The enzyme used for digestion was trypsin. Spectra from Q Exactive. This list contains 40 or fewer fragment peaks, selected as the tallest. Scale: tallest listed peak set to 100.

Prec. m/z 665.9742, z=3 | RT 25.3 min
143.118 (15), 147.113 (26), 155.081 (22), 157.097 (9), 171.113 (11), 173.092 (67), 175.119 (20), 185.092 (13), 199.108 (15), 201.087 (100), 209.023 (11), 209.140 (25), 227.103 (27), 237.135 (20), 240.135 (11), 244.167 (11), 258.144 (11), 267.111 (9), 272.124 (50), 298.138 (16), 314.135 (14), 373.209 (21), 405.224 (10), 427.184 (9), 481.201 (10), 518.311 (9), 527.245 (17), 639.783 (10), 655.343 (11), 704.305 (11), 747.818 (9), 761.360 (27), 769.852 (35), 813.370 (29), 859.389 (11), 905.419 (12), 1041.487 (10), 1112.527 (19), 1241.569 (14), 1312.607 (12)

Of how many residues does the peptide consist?
It contains 18 residues.

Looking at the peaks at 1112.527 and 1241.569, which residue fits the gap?
For a gap of 129.042, the match is glutamate (E), with residue mass 129.043.

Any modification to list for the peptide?
No, there is none to report.

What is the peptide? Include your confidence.
AEAVSPEAEAEQEKHEEL
Confidence: very strong, 99%
Alternatives: none in contention

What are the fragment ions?
143.118 is internal AV-CO, 157.097 is internal SP-CO, 171.113 is internal AV, 173.092 is a_2+, 185.092 is internal SP, 199.108 is internal PE-CO, 201.087 is b_2+, 227.103 is internal PE, 240.135 is internal EK-H2O, 258.144 is internal EK, 267.111 is internal HE, 272.124 is b_3+, 298.138 is internal PEA, 314.135 is internal SPE, 427.184 is internal PEAE, 527.245 is y_4+, 655.343 is y_5+, 769.852 is y_13++, 813.370 is y_14++, 859.389 is b_16-H2O++, 1041.487 is y_8+, 1112.527 is y_9+, 1241.569 is y_10+, 1312.607 is y_11+